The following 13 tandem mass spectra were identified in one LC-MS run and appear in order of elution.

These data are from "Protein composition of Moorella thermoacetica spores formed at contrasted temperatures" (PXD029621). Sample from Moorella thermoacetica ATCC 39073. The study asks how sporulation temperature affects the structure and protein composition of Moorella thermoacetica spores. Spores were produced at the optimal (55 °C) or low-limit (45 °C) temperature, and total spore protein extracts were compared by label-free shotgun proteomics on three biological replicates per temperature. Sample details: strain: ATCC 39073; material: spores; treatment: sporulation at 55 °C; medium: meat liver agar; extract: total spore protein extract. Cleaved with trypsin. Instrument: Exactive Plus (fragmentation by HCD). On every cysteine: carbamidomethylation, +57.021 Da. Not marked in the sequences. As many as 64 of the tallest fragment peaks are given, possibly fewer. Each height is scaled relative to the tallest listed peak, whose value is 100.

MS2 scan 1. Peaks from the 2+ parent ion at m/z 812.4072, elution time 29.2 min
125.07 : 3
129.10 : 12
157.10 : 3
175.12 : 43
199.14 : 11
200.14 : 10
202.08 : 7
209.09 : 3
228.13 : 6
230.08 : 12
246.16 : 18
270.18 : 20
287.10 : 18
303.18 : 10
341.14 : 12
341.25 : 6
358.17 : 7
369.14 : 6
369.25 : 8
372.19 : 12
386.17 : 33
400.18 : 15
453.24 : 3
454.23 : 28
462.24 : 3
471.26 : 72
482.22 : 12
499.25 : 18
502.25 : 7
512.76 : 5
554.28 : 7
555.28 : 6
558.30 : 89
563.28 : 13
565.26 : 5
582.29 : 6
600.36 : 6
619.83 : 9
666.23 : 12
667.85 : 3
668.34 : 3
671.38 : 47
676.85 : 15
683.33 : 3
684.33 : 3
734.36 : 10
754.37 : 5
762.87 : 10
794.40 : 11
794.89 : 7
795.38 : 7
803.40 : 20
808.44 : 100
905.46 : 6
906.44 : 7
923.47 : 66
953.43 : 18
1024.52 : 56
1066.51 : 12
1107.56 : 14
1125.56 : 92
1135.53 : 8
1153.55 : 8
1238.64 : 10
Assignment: VGDNITTDHISPAGAR, 99%
Theoretical neutral mass: 1622.8012 Da; Backbone bonds with an ion: 14 of 15; Neutral mass: 1622.800 Da
Peak labels:
| m/z | ion |
|---|---|
| 129.10 | a(2) |
| 157.10 | b(2) |
| 175.12 | y(1) |
| 200.14 | int(NI-28) |
| 202.08 | int(DN-28) |
| 228.13 | int(NI) |
| 230.08 | int(DN) |
| 246.16 | y(2) |
| 287.10 | int(GDN) |
| 303.18 | y(3) |
| 358.17 | a(4) |
| 369.14 | b(4)-17 |
| 386.17 | b(4) |
| 400.18 | int(GDNI) |
| 462.24 | y(9)^2 |
| 471.26 | y(5) |
| 482.22 | b(5)-17 |
| 499.25 | b(5) |
| 512.76 | y(10)^2 |
| 554.28 | y(11)-18^2 |
| 558.30 | y(6) |
| 563.28 | y(11)^2 |
| 582.29 | b(6)-18 |
| 619.83 | y(12)^2 |
| 667.85 | y(13)-18^2 |
| 668.34 | y(13)-17^2 |
| 671.38 | y(7) |
| 676.85 | y(13)^2 |
| 683.33 | b(7)-18 |
| 734.36 | y(14)^2 |
| 754.37 | y(15)-17^2 |
| 762.87 | y(15)^2 |
| 803.40 | precursor-18^2 |
| 808.44 | y(8) |
| 905.46 | y(9)-18 |
| 906.44 | y(9)-17 |
| 923.47 | y(9) |
| 953.43 | b(9) |
| 1024.52 | y(10) |
| 1066.51 | b(10) |
| 1107.56 | y(11)-18 |
| 1125.56 | y(11) |
| 1135.53 | b(11)-18 |
| 1153.55 | b(11) |
| 1238.64 | y(12) |

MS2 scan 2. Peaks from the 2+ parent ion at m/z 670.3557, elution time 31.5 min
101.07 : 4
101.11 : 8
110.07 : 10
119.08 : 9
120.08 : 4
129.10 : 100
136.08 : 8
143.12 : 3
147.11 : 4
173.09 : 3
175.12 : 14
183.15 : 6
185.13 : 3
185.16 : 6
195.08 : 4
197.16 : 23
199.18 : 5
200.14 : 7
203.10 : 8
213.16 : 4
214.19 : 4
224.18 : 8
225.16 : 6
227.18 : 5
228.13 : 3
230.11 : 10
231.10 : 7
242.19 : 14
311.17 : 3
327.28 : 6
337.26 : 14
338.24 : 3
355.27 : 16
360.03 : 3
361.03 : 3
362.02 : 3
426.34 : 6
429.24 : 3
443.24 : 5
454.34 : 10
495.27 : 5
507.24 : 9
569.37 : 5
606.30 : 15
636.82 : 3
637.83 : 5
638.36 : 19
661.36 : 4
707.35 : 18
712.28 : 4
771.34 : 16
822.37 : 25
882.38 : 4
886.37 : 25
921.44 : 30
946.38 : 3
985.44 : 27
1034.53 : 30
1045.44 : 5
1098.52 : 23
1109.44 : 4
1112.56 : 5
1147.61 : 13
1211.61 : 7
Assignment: KLIVDTYGGM(ox)AR, 99%
Theoretical neutral mass: 1338.6966 Da; Backbone bonds with an ion: 7 of 11; Neutral mass: 1338.697 Da
Peak labels:
| m/z | ion |
|---|---|
| 101.11 | a(1) |
| 136.08 | Y immonium |
| 175.12 | y(1) |
| 214.19 | a(2) |
| 224.18 | b(2)-18 |
| 225.16 | b(2)-17 |
| 242.19 | b(2) |
| 327.28 | a(3) |
| 337.26 | b(3)-18 |
| 338.24 | b(3)-17 |
| 355.27 | b(3) |
| 426.34 | a(4) |
| 429.24 | int(IVDT) |
| 443.24 | y(5)-64 |
| 454.34 | b(4) |
| 507.24 | y(5) |
| 569.37 | b(5) |
| 606.30 | y(6)-64 |
| 707.35 | y(7)-64 |
| 771.34 | y(7) |
| 822.37 | y(8)-64 |
| 886.37 | y(8) |
| 921.44 | y(9)-64 |
| 985.44 | y(9) |
| 1034.53 | y(10)-64 |
| 1098.52 | y(10) |
| 1147.61 | y(11)-64 |
| 1211.61 | y(11) |

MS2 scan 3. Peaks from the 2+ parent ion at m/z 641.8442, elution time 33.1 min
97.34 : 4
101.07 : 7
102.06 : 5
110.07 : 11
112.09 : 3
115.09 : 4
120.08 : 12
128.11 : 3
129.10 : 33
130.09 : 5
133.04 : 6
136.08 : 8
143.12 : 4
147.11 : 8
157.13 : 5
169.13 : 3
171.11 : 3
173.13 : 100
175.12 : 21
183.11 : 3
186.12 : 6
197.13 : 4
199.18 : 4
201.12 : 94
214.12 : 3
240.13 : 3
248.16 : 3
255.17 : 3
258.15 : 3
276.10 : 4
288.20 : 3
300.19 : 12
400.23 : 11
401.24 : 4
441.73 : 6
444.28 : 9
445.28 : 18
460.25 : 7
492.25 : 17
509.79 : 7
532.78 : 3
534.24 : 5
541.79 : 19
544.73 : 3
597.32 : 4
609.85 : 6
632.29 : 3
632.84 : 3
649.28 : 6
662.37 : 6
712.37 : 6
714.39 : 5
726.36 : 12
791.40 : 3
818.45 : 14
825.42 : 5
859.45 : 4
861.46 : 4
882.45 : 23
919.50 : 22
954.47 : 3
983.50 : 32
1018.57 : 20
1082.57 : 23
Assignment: TVVTGVEM(ox)FRK, 99%
Theoretical neutral mass: 1281.6751 Da; Backbone bonds with an ion: 7 of 10; Neutral mass: 1281.674 Da
Peak labels:
| m/z | ion |
|---|---|
| 102.06 | E immonium |
| 112.09 | R-17 immonium |
| 120.08 | F immonium |
| 129.10 | y(1)-18 |
| 130.09 | y(1)-17 |
| 147.11 | y(1) |
| 173.13 | a(2) |
| 183.11 | b(2)-18 |
| 201.12 | b(2) |
| 240.13 | int(VTG-18) |
| 258.15 | int(VTG) |
| 300.19 | b(3) |
| 401.24 | b(4) |
| 441.73 | y(7)^2 |
| 460.25 | y(8)-64^2 |
| 492.25 | y(8)^2 |
| 509.79 | y(9)-64^2 |
| 532.78 | y(9)-18^2 |
| 541.79 | y(9)^2 |
| 597.32 | y(4) |
| 609.85 | precursor-64^2 |
| 632.84 | precursor-18^2 |
| 662.37 | y(5)-64 |
| 726.36 | y(5) |
| 818.45 | y(7)-64 |
| 825.42 | y(6) |
| 882.45 | y(7) |
| 919.50 | y(8)-64 |
| 983.50 | y(8) |
| 1018.57 | y(9)-64 |
| 1082.57 | y(9) |
Likely also present: AGM(ox)M(ox)FGGVTPGAR [z=2] - y(1) 175.12, b(3) 276.10, y(4) 400.23, y(8) 714.39, y(9) 861.46

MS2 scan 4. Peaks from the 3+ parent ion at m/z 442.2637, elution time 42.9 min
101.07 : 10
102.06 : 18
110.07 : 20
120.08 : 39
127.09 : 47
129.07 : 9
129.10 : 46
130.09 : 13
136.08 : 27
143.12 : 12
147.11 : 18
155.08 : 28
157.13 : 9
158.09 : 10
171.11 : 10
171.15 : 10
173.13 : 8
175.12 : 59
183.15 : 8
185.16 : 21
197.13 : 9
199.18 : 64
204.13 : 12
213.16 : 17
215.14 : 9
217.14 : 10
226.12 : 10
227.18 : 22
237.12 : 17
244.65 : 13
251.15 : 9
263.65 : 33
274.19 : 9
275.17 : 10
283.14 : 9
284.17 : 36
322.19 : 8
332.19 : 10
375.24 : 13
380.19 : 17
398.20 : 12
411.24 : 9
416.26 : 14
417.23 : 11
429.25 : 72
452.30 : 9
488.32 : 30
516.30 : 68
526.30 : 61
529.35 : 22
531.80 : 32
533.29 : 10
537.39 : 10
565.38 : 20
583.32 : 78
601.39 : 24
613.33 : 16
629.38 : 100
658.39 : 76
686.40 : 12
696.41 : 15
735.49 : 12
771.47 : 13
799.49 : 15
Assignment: M(ox)RLVLLGPPGAGK, 99%
Theoretical neutral mass: 1323.7697 Da; Backbone bonds with an ion: 10 of 12; Neutral mass: 1323.769 Da
Peak labels:
| m/z | ion |
|---|---|
| 129.10 | y(1)-18 |
| 130.09 | y(1)-17 |
| 147.11 | y(1) |
| 204.13 | y(2) |
| 226.12 | int(PGA) |
| 263.65 | y(6)^2 |
| 275.17 | y(3) |
| 283.14 | int(PGAG) |
| 332.19 | y(4) |
| 380.19 | int(PPGAG) |
| 417.23 | b(3) |
| 429.25 | y(5) |
| 452.30 | b(4)-64 |
| 516.30 | b(4) |
| 526.30 | y(6) |
| 565.38 | b(5)-64 |
| 583.32 | y(7) |
| 601.39 | a(5) |
| 629.38 | b(5) |
| 696.41 | y(8) |
| 735.49 | b(7)-64 |
| 799.49 | b(7) |

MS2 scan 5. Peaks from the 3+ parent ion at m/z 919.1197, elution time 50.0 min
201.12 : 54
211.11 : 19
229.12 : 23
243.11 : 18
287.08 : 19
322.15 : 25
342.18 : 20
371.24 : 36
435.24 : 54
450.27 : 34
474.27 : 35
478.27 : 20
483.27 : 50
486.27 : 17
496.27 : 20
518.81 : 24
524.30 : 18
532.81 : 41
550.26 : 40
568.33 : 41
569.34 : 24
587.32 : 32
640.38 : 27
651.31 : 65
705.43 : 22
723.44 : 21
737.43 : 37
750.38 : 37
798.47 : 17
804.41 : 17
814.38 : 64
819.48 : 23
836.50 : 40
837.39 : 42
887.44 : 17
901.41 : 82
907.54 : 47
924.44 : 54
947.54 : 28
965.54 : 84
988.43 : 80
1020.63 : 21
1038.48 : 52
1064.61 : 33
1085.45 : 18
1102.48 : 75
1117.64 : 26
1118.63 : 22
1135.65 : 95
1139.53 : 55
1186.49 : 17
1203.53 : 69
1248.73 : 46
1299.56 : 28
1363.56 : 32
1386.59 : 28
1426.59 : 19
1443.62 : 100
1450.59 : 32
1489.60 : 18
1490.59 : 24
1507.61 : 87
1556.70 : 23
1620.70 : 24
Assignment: EVGPIKVNQVAIGSCTNSSYTDLM(ox)R, 99%
Theoretical neutral mass: 2754.3317 Da; Backbone bonds with an ion: 18 of 24; Neutral mass: 2754.337 Da
Peak labels:
| m/z | ion |
|---|---|
| 201.12 | a(2) |
| 211.11 | b(2)-18 |
| 229.12 | b(2) |
| 243.11 | int(NQ) |
| 322.15 | y(2) |
| 342.18 | int(VNQ) |
| 371.24 | y(3)-64 |
| 435.24 | y(3) |
| 474.27 | b(9)-18^2 |
| 478.27 | b(5)-18 |
| 483.27 | b(9)^2 |
| 486.27 | y(4)-64 |
| 496.27 | b(5) |
| 524.30 | b(10)-17^2 |
| 532.81 | b(10)^2 |
| 550.26 | y(4) |
| 568.33 | b(11)^2 |
| 587.32 | y(5)-64 |
| 651.31 | y(5) |
| 705.43 | b(7)-18 |
| 723.44 | b(7) |
| 750.38 | y(6)-64 |
| 814.38 | y(6) |
| 819.48 | b(8)-18 |
| 901.41 | y(7) |
| 924.44 | y(8)-64 |
| 947.54 | b(9)-18 |
| 965.54 | b(9) |
| 988.43 | y(8) |
| 1038.48 | y(9)-64 |
| 1064.61 | b(10) |
| 1085.45 | y(9)-17 |
| 1102.48 | y(9) |
| 1117.64 | b(11)-18 |
| 1135.65 | b(11) |
| 1139.53 | y(10)-64 |
| 1186.49 | y(10)-17 |
| 1203.53 | y(10) |
| 1248.73 | b(12) |
| 1299.56 | y(11)-64 |
| 1363.56 | y(11) |
| 1386.59 | y(12)-64 |
| 1443.62 | y(13)-64 |
| 1450.59 | y(12) |
| 1489.60 | y(13)-18 |
| 1490.59 | y(13)-17 |
| 1507.61 | y(13) |
| 1556.70 | y(14)-64 |
| 1620.70 | y(14) |

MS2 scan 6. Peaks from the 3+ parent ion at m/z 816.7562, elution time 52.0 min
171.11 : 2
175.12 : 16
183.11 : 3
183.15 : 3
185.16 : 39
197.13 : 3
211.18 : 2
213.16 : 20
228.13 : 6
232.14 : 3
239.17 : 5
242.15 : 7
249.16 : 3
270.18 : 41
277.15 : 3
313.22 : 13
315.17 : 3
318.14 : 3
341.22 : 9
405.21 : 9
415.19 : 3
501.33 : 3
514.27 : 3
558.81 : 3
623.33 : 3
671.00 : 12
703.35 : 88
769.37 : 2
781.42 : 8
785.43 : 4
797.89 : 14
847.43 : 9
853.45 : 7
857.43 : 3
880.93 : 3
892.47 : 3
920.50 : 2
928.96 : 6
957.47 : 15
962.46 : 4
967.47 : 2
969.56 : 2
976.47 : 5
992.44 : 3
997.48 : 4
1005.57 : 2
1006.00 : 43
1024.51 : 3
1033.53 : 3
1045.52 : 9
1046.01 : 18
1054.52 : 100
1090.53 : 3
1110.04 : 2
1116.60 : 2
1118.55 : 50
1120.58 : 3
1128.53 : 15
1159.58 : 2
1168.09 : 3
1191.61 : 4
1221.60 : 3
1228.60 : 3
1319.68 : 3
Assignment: LVGAPPGYVGYEESGQLTEAVRR, 99%
Theoretical neutral mass: 2447.2445 Da; Backbone bonds with an ion: 13 of 22; Neutral mass: 2447.247 Da
Peak labels:
| m/z | ion |
|---|---|
| 171.11 | int(AV) |
| 175.12 | y(1) |
| 185.16 | a(2) |
| 213.16 | b(2) |
| 228.13 | int(VGA) |
| 242.15 | int(QL) |
| 270.18 | b(3) |
| 313.22 | a(4) |
| 318.14 | int(PGY) |
| 341.22 | b(4) |
| 415.19 | int(PPGY) |
| 501.33 | y(4) |
| 514.27 | int(PPGYV) |
| 558.81 | y(10)^2 |
| 623.33 | y(11)^2 |
| 797.89 | y(14)^2 |
| 847.43 | y(15)^2 |
| 928.96 | y(16)^2 |
| 957.47 | y(17)^2 |
| 997.48 | y(18)-17^2 |
| 1006.00 | y(18)^2 |
| 1045.52 | y(19)-18^2 |
| 1046.01 | y(19)-17^2 |
| 1054.52 | y(19)^2 |
| 1110.04 | y(21)-17^2 |
| 1118.55 | y(21)^2 |
| 1168.09 | y(22)^2 |

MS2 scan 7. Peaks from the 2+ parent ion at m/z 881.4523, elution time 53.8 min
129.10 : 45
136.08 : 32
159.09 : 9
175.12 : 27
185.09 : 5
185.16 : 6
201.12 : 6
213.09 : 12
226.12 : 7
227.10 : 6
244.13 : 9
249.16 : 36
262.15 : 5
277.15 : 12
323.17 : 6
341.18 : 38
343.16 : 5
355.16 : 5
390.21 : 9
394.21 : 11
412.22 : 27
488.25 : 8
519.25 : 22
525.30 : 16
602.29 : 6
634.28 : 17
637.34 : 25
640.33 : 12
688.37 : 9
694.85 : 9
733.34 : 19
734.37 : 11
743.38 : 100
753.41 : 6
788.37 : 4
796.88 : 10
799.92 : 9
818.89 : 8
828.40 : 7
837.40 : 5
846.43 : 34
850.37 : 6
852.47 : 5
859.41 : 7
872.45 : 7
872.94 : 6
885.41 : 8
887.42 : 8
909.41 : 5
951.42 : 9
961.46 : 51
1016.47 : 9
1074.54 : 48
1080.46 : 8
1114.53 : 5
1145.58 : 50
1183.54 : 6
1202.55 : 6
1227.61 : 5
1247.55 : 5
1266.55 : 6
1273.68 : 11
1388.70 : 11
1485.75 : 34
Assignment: YLPDKAIDLVDEAGSR, 99%
Theoretical neutral mass: 1760.8945 Da; Backbone bonds with an ion: 14 of 15; Neutral mass: 1760.890 Da
Peak labels:
| m/z | ion |
|---|---|
| 136.08 | Y immonium |
| 175.12 | y(1) |
| 185.09 | int(PD-28) |
| 213.09 | int(PD) |
| 244.13 | int(DK) |
| 249.16 | a(2) |
| 262.15 | y(2) |
| 277.15 | b(2) |
| 341.18 | int(PDK) |
| 390.21 | y(4) |
| 412.22 | int(PDKA) |
| 519.25 | y(5) |
| 525.30 | int(PDKAI) |
| 634.28 | y(6) |
| 637.34 | y(12)^2 |
| 640.33 | int(PDKAID) |
| 688.37 | b(6) |
| 694.85 | y(13)^2 |
| 733.34 | y(7) |
| 734.37 | y(14)-18^2 |
| 743.38 | y(14)^2 |
| 799.92 | y(15)^2 |
| 846.43 | y(8) |
| 872.45 | precursor-18^2 |
| 872.94 | precursor-17^2 |
| 961.46 | y(9) |
| 1074.54 | y(10) |
| 1145.58 | y(11) |
| 1273.68 | y(12) |
| 1388.70 | y(13) |
| 1485.75 | y(14) |

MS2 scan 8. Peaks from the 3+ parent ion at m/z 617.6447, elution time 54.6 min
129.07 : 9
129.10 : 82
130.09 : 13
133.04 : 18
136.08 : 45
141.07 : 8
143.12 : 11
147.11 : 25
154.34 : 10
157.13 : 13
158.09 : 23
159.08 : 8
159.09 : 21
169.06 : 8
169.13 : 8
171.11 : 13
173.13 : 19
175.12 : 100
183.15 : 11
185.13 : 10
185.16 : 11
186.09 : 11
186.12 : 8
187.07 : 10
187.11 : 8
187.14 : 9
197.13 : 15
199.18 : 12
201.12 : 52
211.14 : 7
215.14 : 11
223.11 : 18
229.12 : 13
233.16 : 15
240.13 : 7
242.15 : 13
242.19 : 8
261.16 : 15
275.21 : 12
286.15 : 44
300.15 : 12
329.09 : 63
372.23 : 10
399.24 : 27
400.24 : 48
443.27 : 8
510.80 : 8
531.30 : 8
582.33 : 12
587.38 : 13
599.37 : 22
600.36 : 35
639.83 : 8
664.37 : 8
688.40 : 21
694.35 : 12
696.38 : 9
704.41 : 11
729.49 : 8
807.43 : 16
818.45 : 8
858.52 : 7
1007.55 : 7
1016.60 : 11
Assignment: EGCLLDM(ox)GTELDIIKK, 99%
Theoretical neutral mass: 1849.9165 Da; Backbone bonds with an ion: 9 of 15; Neutral mass: 1849.912 Da
Peak labels:
| m/z | ion |
|---|---|
| 129.10 | y(1)-18 |
| 130.09 | y(1)-17 |
| 133.04 | C(cam) immonium |
| 147.11 | y(1) |
| 159.08 | a(2) |
| 169.06 | b(2)-18 |
| 187.07 | b(2) |
| 275.21 | y(2) |
| 329.09 | b(3)-18 |
| 582.33 | y(10)^2 |
| 599.37 | y(5)-17 |
| 639.83 | y(11)^2 |
| 696.38 | y(12)^2 |
| 729.49 | y(6) |
| 858.52 | y(7) |
| 1016.60 | y(9) |

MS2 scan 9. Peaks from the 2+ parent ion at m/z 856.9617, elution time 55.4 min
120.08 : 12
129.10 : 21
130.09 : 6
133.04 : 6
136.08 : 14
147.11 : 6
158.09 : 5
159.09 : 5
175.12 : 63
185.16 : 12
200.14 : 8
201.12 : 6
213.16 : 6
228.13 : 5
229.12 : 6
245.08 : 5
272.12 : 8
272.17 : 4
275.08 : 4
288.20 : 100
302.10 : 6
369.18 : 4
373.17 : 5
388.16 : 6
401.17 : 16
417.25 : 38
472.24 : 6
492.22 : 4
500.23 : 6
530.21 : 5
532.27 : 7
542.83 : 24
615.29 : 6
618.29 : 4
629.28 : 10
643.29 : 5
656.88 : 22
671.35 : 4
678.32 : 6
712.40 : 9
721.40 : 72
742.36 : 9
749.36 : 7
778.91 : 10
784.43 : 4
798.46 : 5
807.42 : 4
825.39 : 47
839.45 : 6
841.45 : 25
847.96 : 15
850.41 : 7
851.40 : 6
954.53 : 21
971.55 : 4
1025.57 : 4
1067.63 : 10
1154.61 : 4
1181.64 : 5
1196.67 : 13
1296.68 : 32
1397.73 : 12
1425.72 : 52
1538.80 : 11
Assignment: VGDEVEIIGLRDEIR, 99%
Theoretical neutral mass: 1711.9105 Da; Backbone bonds with an ion: 11 of 14; Neutral mass: 1711.909 Da
Peak labels:
| m/z | ion |
|---|---|
| 129.10 | a(2) |
| 158.09 | y(1)-17 |
| 175.12 | y(1) |
| 201.12 | int(EV-28) |
| 229.12 | int(EV) |
| 245.08 | int(DE) |
| 272.12 | b(3) |
| 288.20 | y(2) |
| 302.10 | int(GDE) |
| 373.17 | a(4) |
| 401.17 | b(4) |
| 417.25 | y(3) |
| 472.24 | a(5) |
| 500.23 | b(5) |
| 532.27 | y(4) |
| 542.83 | y(9)^2 |
| 629.28 | b(6) |
| 656.88 | y(11)^2 |
| 671.35 | y(5)-17 |
| 712.40 | y(12)-18^2 |
| 721.40 | y(12)^2 |
| 742.36 | b(7) |
| 778.91 | y(13)^2 |
| 784.43 | y(6)-17 |
| 807.42 | y(14)^2 |
| 841.45 | y(7)-17 |
| 847.96 | precursor-18^2 |
| 954.53 | y(8)-17 |
| 971.55 | y(8) |
| 1067.63 | y(9)-17 |
| 1181.64 | b(11) |
| 1196.67 | y(10)-17 |
| 1296.68 | b(12) |
| 1397.73 | a(13) |
| 1425.72 | b(13) |
| 1538.80 | b(14) |

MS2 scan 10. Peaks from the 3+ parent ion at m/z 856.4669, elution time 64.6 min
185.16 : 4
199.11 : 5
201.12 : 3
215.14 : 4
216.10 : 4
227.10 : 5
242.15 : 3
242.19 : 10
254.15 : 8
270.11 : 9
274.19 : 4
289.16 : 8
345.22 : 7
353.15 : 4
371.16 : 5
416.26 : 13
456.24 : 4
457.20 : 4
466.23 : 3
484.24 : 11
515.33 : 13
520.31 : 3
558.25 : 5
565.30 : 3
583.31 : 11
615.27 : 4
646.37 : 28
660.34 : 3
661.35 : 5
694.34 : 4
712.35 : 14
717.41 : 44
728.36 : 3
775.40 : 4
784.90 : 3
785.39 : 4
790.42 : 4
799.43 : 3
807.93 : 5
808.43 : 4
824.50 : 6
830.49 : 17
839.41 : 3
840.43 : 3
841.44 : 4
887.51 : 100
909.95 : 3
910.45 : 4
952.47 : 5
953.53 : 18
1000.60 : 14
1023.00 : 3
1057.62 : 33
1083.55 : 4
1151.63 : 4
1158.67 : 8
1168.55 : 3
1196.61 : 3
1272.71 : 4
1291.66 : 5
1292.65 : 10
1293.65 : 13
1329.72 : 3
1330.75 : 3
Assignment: LKPGDTIVEPTSGNTGIGLAMVAAVR, 99%
Theoretical neutral mass: 2566.3789 Da; Backbone bonds with an ion: 17 of 25; Neutral mass: 2566.379 Da
Peak labels:
| m/z | ion |
|---|---|
| 199.11 | int(PT) |
| 215.14 | int(TI) |
| 216.10 | int(NT) |
| 227.10 | int(EP) |
| 242.15 | int(GLA) |
| 242.19 | b(2) |
| 270.11 | int(PGD) |
| 274.19 | y(2) |
| 345.22 | y(3) |
| 371.16 | int(PGDT) |
| 416.26 | y(4) |
| 484.24 | int(PGDTI) |
| 515.33 | y(5) |
| 558.25 | int(PTSGNT) |
| 583.31 | int(PGDTIV) |
| 646.37 | y(6) |
| 717.41 | y(7) |
| 775.40 | b(16)-18^2 |
| 807.93 | y(17)^2 |
| 824.50 | b(8) |
| 830.49 | y(8) |
| 887.51 | y(9) |
| 953.53 | b(9) |
| 1000.60 | y(10) |
| 1057.62 | y(11) |
| 1151.63 | b(11) |
| 1158.67 | y(12) |
| 1272.71 | y(13) |
| 1329.72 | y(14) |

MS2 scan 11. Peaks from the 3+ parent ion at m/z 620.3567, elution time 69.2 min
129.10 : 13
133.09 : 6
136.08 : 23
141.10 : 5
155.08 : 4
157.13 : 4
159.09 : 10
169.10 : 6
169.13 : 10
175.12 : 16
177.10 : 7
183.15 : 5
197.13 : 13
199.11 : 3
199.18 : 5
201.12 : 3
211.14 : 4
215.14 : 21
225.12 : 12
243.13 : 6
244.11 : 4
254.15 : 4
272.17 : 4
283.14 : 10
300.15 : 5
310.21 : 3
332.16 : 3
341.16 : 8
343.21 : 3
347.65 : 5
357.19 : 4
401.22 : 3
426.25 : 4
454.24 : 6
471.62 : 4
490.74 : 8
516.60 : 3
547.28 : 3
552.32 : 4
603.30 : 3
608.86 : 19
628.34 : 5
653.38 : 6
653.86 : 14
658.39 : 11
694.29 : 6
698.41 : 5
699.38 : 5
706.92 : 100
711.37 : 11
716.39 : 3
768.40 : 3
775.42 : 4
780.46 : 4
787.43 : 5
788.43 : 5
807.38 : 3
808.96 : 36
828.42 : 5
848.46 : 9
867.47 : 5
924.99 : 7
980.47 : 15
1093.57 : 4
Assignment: ELGFPVLVRPSYVLGGR, 99%
Theoretical neutral mass: 1858.0465 Da; Backbone bonds with an ion: 8 of 16; Neutral mass: 1858.048 Da
Peak labels:
| m/z | ion |
|---|---|
| 136.08 | Y immonium |
| 169.13 | int(PV-28) |
| 175.12 | y(1) |
| 197.13 | int(PV) |
| 215.14 | a(2) |
| 225.12 | b(2)-18 |
| 243.13 | b(2) |
| 300.15 | b(3) |
| 310.21 | int(PVL) |
| 401.22 | int(GFPV) |
| 552.32 | y(10)^2 |
| 608.86 | y(11)^2 |
| 658.39 | y(12)^2 |
| 698.41 | y(13)-17^2 |
| 706.92 | y(13)^2 |
| 780.46 | y(14)^2 |
| 808.96 | y(15)^2 |
| 848.46 | y(8) |

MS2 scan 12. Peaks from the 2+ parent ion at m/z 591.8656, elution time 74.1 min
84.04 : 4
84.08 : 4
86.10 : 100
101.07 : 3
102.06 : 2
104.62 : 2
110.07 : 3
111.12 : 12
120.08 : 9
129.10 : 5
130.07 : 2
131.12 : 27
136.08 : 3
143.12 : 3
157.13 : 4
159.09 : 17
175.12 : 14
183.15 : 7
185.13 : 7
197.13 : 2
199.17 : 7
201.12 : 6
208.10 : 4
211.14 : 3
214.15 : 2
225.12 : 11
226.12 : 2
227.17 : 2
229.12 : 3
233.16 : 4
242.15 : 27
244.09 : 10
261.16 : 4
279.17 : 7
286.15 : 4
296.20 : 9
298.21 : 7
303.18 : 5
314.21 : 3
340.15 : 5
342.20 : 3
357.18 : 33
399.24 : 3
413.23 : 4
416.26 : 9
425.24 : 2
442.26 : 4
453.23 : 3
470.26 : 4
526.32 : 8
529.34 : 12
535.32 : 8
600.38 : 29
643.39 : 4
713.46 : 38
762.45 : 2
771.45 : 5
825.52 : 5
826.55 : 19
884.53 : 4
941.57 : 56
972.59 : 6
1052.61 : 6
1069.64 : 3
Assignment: LQDILALLQR, 99%
Theoretical neutral mass: 1181.7132 Da; Backbone bonds with an ion: 9 of 9; Neutral mass: 1181.717 Da
Peak labels:
| m/z | ion |
|---|---|
| 84.04 | Q-17 immonium |
| 86.10 | L/I immonium |
| 101.07 | Q immonium |
| 157.13 | int(LA-28) |
| 175.12 | y(1) |
| 185.13 | int(LA) |
| 201.12 | int(DI-28) |
| 214.15 | a(2) |
| 225.12 | b(2)-17 |
| 227.17 | int(IL) |
| 229.12 | int(DI) |
| 242.15 | b(2) |
| 244.09 | int(QD) |
| 286.15 | y(2)-17 |
| 298.21 | int(ILA) |
| 303.18 | y(2) |
| 340.15 | b(3)-17 |
| 342.20 | int(DIL) |
| 357.18 | b(3) |
| 399.24 | y(3)-17 |
| 416.26 | y(3) |
| 442.26 | a(4) |
| 453.23 | b(4)-17 |
| 470.26 | b(4) |
| 526.32 | y(9)-18^2 |
| 529.34 | y(4) |
| 535.32 | y(9)^2 |
| 600.38 | y(5) |
| 713.46 | y(6) |
| 826.55 | y(7) |
| 941.57 | y(8) |
| 1052.61 | y(9)-17 |
| 1069.64 | y(9) |

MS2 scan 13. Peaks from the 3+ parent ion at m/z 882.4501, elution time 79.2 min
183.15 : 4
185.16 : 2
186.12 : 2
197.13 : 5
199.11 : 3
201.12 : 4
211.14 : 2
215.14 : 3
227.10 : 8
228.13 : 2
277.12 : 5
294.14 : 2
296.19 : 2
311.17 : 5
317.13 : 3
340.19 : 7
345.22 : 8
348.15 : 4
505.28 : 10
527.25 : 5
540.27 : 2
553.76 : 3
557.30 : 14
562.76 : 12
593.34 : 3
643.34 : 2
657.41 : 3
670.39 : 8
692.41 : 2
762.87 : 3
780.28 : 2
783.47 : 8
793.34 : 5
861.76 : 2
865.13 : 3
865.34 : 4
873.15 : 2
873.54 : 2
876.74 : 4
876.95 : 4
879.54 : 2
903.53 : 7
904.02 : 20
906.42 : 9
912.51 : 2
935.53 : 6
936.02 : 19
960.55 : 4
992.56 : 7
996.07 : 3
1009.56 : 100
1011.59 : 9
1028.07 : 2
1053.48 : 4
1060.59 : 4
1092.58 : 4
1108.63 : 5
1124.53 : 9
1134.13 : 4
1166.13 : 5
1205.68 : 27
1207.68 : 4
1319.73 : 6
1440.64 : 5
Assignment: SM(ox)DKDSILFAMANPVPEILPDVAR, 99%
Theoretical neutral mass: 2644.3241 Da; Backbone bonds with an ion: 12 of 23; Neutral mass: 2644.328 Da
Peak labels:
| m/z | ion |
|---|---|
| 183.15 | int(LP-28) |
| 197.13 | int(PV) |
| 199.11 | int(PE-28) |
| 201.12 | int(SI) |
| 211.14 | int(LP) |
| 227.10 | int(PE) |
| 311.17 | int(NPV) |
| 317.13 | int(MAN) |
| 340.19 | int(PEI) |
| 345.22 | y(3) |
| 505.28 | y(9)^2 |
| 527.25 | b(9)^2 |
| 540.27 | y(5)-17 |
| 553.76 | b(10)-18^2 |
| 557.30 | y(5) |
| 562.76 | b(10)^2 |
| 783.47 | y(7) |
| 793.34 | b(7) |
| 906.42 | b(8) |
| 912.51 | y(8) |
| 1009.56 | y(9) |
| 1053.48 | b(9) |
| 1108.63 | y(10) |
| 1124.53 | b(10) |
| 1205.68 | y(11) |
| 1319.73 | y(12) |
| 1440.64 | b(13) |